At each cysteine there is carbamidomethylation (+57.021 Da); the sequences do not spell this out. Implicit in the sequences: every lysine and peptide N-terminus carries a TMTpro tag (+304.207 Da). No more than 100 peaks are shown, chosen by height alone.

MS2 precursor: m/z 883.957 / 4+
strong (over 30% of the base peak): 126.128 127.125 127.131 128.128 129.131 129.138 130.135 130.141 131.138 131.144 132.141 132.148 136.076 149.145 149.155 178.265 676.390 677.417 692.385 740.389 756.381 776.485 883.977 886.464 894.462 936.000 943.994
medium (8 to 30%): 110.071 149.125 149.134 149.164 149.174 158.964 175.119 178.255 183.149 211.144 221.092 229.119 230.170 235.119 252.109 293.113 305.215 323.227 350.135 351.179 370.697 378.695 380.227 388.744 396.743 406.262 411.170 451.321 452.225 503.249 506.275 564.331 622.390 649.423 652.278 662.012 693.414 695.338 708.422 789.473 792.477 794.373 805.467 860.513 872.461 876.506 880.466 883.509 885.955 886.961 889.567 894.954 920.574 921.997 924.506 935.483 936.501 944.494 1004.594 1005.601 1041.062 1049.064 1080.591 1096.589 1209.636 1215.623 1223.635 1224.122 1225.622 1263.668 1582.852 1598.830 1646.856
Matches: no peptide assigned
Observed mass: 3531.799 Da

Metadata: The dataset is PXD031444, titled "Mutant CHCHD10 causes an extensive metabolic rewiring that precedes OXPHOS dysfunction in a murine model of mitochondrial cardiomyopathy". Sampled organism(s): Mus musculus. Conditions of this sample: material: heart. Digestion of the proteins employed trypsin. Setup: Orbitrap Fusion Lumos, HCD.